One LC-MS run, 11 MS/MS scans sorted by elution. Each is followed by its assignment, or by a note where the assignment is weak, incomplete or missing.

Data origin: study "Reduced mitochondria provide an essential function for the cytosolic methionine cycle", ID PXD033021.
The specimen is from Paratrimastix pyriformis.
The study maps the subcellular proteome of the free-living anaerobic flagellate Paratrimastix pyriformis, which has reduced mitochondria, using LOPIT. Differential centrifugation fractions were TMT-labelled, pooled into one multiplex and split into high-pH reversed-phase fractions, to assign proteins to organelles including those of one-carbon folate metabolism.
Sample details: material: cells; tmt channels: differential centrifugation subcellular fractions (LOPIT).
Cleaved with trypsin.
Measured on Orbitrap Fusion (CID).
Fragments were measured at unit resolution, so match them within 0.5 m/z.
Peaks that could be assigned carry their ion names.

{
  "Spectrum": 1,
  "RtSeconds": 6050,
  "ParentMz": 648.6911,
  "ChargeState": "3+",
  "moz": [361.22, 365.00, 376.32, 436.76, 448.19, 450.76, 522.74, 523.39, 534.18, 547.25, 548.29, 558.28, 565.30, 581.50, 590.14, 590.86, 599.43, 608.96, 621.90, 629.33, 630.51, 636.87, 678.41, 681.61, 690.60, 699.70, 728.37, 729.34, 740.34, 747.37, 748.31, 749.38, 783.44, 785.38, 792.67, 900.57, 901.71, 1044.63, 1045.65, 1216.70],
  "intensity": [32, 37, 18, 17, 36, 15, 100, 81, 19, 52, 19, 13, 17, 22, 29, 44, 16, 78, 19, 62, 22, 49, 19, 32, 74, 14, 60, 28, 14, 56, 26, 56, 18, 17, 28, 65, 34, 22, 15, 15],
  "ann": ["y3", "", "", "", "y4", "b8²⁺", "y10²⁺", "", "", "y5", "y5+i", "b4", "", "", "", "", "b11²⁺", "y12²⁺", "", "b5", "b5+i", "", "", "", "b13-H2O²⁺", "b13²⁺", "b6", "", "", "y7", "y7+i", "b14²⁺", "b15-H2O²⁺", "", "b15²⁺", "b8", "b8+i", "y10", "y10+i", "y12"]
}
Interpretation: [TMT6plex]-ASVAAVN[Deamidated]GPSLTVVSGER
Conf.: fairly confident
Cleavages seen: 8 of 17

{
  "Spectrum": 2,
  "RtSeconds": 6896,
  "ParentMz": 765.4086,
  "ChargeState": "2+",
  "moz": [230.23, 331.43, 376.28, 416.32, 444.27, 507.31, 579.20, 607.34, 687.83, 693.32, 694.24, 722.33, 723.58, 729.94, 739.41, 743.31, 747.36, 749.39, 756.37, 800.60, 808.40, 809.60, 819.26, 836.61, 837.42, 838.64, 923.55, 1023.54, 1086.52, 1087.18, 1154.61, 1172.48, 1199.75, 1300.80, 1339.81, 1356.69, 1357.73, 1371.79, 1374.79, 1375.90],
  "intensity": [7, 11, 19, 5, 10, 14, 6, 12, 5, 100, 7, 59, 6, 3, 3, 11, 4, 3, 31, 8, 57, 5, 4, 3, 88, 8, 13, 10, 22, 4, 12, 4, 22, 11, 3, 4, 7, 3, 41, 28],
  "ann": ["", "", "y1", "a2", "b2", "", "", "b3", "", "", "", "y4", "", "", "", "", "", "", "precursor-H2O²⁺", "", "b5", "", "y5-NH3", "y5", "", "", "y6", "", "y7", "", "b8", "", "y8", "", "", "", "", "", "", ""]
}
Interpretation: [TMT6plex]-TLYSNC[Carbamidomethyl]GQ[Deamidated]K[TMT6plex]
Conf.: fairly confident
Cleavages seen: 6 of 8

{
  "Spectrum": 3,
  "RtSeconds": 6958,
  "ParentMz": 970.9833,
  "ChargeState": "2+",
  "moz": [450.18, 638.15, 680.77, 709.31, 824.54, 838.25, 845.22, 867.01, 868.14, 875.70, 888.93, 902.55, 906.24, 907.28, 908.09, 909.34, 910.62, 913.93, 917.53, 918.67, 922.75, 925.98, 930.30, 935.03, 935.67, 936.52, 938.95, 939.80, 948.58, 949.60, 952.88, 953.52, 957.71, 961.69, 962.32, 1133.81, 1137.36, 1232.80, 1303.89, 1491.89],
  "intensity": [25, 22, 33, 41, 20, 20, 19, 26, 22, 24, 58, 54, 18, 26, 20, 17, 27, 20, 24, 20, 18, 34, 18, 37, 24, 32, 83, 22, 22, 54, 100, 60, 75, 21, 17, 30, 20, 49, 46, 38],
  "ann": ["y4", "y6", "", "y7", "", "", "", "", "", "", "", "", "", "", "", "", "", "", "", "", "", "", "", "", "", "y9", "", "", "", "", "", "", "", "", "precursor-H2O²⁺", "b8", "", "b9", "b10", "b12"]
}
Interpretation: [TMT6plex]-QANESFVQVAGMTTTQ
Conf.: leaning

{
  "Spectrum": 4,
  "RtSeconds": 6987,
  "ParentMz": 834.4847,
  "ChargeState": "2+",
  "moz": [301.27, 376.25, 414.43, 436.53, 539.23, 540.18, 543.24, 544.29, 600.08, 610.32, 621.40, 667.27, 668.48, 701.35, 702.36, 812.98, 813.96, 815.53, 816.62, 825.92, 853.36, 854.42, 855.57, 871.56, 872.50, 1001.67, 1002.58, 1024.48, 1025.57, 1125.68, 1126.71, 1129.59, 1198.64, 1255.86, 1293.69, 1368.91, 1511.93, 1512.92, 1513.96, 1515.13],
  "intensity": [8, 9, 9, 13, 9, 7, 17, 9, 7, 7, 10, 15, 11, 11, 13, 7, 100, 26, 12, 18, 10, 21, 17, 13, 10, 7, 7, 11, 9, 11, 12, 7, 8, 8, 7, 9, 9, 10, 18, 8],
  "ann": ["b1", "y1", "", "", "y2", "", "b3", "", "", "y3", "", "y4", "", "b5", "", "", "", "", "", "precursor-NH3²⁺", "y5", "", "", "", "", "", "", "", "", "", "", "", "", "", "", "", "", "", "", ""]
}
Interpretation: [TMT6plex]-ALETGIWGAYK[TMT6plex] via the M+1 peak
Conf.: confident
Cleavages seen: 8 of 10

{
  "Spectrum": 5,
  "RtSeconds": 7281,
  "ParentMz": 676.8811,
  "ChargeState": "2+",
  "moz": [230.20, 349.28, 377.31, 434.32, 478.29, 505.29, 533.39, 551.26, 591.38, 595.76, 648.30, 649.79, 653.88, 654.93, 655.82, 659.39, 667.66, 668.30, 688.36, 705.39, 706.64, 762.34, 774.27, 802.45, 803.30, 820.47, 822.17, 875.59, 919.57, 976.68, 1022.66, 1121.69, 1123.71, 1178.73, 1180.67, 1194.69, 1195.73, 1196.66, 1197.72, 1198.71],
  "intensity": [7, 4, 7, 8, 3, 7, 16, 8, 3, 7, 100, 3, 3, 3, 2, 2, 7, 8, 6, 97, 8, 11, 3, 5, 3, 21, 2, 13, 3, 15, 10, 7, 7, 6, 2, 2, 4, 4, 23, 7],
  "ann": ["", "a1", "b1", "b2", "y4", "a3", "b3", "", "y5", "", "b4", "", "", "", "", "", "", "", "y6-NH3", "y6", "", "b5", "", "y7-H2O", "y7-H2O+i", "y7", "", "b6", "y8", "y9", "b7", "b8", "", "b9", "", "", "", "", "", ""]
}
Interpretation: [TMT6plex]-FGVN[Deamidated]NIFVGR
Conf.: confident
Cleavages seen: 9 of 9

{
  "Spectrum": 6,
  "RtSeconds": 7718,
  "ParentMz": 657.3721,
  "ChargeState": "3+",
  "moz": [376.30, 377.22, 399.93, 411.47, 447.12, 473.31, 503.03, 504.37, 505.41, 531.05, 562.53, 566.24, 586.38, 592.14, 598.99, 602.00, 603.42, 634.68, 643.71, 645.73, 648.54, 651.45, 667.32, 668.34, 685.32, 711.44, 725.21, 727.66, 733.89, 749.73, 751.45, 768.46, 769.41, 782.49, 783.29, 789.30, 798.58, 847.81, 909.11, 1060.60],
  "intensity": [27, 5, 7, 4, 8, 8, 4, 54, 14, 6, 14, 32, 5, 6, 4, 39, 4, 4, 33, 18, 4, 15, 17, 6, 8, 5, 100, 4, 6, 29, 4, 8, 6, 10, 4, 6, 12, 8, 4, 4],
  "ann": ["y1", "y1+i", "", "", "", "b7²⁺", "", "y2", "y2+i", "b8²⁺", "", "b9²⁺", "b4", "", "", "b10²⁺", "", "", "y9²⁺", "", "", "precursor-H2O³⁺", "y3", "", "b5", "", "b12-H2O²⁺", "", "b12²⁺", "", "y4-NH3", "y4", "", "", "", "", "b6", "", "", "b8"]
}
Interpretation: [TMT6plex]-AVN[Deamidated]AVLFDAATYQK[TMT6plex]
Conf.: fairly confident
Cleavages seen: 10 of 13

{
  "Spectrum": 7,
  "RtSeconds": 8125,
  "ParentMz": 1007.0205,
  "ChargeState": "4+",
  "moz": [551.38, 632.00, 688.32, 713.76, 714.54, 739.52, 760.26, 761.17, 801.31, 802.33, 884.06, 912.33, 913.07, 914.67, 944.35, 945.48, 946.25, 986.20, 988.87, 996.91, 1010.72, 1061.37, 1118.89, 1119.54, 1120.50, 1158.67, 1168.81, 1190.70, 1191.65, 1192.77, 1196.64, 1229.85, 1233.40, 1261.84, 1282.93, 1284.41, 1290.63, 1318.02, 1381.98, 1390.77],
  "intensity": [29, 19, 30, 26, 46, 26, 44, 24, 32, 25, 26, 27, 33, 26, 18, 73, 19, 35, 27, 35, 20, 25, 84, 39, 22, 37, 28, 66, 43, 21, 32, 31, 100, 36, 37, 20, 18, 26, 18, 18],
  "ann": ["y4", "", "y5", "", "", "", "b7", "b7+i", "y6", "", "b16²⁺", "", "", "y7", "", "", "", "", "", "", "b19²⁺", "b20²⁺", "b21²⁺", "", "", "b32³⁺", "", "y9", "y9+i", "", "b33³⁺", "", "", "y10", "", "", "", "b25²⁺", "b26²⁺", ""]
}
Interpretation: [TMT6plex]-GGSGSGQPQALTRPNEGPVTDVEVAQAFELLHNVYR via the M+2 peak
Conf.: leaning
Close rivals: [TMT6plex]-GGSGSGQPQALTRPN[Deamidated]EGPVTDVEVAQAFELLHNVYR via the M+1 peak (doubtful)

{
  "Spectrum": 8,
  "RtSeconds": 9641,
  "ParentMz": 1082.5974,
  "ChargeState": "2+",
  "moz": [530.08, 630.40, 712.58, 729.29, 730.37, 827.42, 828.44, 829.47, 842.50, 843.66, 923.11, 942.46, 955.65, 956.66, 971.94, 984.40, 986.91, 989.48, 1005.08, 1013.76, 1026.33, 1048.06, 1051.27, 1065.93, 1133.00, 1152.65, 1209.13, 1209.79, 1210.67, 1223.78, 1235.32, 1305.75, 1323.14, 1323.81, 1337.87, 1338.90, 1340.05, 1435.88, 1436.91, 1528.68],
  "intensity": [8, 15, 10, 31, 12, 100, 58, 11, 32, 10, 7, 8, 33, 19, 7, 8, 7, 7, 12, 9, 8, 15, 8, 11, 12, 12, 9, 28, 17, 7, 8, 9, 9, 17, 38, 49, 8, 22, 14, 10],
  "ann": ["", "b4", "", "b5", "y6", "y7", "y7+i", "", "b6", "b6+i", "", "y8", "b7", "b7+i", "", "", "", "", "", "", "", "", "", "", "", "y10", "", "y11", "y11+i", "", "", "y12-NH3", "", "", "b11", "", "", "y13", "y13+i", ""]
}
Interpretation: [TMT6plex]-GELTVLLGPIDPASSYFR
Conf.: fairly confident
Cleavages seen: 8 of 17

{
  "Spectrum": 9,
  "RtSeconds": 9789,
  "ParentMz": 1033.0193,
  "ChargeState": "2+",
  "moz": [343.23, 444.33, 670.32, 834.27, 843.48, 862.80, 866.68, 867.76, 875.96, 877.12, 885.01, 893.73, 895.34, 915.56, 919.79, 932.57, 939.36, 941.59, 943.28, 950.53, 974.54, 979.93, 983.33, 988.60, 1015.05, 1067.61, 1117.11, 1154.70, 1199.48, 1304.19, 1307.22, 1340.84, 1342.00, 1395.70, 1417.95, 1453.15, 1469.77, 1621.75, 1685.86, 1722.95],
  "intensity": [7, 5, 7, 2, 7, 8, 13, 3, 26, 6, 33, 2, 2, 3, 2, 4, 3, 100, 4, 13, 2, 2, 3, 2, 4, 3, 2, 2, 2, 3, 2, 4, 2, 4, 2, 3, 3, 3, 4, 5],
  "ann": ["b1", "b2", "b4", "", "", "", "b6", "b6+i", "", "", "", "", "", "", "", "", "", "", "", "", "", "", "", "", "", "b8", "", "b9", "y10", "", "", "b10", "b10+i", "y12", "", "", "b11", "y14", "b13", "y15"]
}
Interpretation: [TMT6plex]-LTPEPVSNSWEDTTLF
Conf.: confident
Cleavages seen: 9 of 15

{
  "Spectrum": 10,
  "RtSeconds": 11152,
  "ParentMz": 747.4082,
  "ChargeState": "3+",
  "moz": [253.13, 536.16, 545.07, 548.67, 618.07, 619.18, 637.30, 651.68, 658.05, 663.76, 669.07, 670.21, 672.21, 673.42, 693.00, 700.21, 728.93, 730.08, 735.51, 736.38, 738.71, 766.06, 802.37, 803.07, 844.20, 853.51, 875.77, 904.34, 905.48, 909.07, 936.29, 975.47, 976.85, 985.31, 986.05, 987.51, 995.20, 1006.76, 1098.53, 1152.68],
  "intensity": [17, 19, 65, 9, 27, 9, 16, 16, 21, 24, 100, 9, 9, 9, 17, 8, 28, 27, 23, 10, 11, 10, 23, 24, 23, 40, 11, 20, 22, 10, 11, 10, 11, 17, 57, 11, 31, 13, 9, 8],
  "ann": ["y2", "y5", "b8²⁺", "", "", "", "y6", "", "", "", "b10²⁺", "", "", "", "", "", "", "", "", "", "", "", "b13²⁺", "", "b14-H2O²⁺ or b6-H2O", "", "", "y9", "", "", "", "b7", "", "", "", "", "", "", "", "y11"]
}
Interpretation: [TMT6plex]-FTASEPLLFTPAVTPSVSF
Conf.: fairly confident
Cleavages seen: 6 of 18

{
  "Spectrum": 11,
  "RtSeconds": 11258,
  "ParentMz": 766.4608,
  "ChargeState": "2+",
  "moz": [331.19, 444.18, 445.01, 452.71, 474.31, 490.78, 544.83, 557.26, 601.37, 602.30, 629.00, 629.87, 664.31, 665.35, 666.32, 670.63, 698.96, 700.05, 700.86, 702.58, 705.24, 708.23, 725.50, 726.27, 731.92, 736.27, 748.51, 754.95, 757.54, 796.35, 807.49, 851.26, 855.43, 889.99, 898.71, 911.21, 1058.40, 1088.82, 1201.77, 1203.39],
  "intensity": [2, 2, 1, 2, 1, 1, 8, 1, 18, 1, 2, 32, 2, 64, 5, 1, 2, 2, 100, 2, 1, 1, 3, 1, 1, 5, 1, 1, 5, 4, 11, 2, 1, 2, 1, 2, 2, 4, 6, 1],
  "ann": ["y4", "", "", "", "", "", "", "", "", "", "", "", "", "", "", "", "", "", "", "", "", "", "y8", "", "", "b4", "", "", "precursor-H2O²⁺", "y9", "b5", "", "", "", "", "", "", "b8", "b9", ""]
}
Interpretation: [TMT6plex]-LMYVAPALIGAAL
Conf.: fairly confident
Cleavages seen: 4 of 12